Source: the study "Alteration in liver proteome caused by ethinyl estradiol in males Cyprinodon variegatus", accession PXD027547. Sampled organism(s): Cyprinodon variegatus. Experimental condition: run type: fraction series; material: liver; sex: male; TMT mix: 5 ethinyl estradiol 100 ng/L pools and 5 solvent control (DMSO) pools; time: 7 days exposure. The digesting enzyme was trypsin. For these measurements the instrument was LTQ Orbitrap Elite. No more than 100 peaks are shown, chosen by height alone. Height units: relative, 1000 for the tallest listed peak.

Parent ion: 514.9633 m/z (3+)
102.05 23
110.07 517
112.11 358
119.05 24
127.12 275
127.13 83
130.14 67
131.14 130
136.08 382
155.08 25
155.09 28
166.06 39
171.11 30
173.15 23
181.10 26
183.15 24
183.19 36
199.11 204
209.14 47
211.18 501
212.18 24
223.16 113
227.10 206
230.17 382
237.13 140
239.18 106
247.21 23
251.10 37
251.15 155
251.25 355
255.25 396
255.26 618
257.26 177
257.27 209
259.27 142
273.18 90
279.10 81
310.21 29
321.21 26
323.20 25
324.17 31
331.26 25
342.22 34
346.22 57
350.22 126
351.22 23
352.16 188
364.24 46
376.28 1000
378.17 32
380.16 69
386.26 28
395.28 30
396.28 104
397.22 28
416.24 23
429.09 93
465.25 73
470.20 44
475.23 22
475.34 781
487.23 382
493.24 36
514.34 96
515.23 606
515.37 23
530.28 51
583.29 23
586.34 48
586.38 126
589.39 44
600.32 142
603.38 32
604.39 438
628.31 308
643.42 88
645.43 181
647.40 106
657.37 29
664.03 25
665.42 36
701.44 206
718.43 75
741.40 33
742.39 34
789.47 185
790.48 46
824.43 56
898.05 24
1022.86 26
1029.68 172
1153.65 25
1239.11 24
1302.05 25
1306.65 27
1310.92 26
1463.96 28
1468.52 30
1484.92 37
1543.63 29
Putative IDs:
1. YDVHLITPEVK(+229.16) [99%]
Theoretical neutral mass: 1541.8656 Da
Mass error: +1.6 ppm
Matched intensity: 43%
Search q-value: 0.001
Protein's organism: Cyprinodon variegatus
Neutral mass: 1541.868 Da
Order not shown by the fragments: Y1-D2, H4-L5
Identified fragments: imm. E at 102.05, imm. H at 110.07, reporter at 127.12, reporter at 127.13, reporter at 130.14, reporter at 131.14, imm. Y at 136.08, tag ion at 230.17, a2 at 251.10, b2 at 279.10, y4-H2O++ at 342.22, int(VHL) at 350.22, int(VHL) M+1 at 351.22, int(DVH) at 352.16, int(HLI) at 364.24, y1 at 376.28, b3 at 378.17, int(DVHL) at 465.25, y2 at 475.34, y3-H2O at 586.38, a5 at 600.32, y3 at 604.39, b5 at 628.31, y4 at 701.44, b6 at 741.40, b7-H2O at 824.43